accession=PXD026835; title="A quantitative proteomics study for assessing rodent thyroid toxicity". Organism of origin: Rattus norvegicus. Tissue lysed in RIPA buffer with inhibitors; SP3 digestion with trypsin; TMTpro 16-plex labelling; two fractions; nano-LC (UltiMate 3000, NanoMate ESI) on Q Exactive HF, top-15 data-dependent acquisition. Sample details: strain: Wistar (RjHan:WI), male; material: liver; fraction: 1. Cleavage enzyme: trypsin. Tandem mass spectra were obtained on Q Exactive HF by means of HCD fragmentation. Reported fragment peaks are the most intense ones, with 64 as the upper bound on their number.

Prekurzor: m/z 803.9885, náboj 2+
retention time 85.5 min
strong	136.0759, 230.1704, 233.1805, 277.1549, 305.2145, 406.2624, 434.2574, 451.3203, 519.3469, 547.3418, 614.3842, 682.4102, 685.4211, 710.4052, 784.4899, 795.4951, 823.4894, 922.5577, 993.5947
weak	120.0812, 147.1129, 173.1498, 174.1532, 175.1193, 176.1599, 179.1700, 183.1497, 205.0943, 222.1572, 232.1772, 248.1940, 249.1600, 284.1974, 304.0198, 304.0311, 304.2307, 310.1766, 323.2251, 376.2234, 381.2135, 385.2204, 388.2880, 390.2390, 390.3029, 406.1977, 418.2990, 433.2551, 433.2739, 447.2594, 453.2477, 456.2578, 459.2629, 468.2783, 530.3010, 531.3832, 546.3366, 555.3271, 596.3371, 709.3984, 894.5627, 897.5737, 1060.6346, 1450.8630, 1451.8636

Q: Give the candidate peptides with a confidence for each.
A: (+304.21)-ELYLVAYK(+304.21)
Match probability: 0.99

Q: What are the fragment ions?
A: 136.0759 imm Y, 249.1600 LY-28 internal, 277.1549 LY internal, 284.1974 LVA internal, 305.2145 intact tag, 376.2234 YLV internal, 390.2390 LYL internal, 406.2624 a1, 434.2574 b1, 447.2594 YLVA internal, 451.3203 y1, 519.3469 a2, 547.3418 b2, 614.3842 y2, 682.4102 a3, 685.4211 y3, 710.4052 b3, 784.4899 y4, 795.4951 a4, 823.4894 b4, 894.5627 a5, 897.5737 y5, 922.5577 b5, 993.5947 b6, 1060.6346 y6

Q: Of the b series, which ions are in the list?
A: b1, b2, b3, b4, b5 and b6.

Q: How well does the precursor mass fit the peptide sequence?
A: The computed m/z is 803.9886; the error is therefore -0.2 ppm.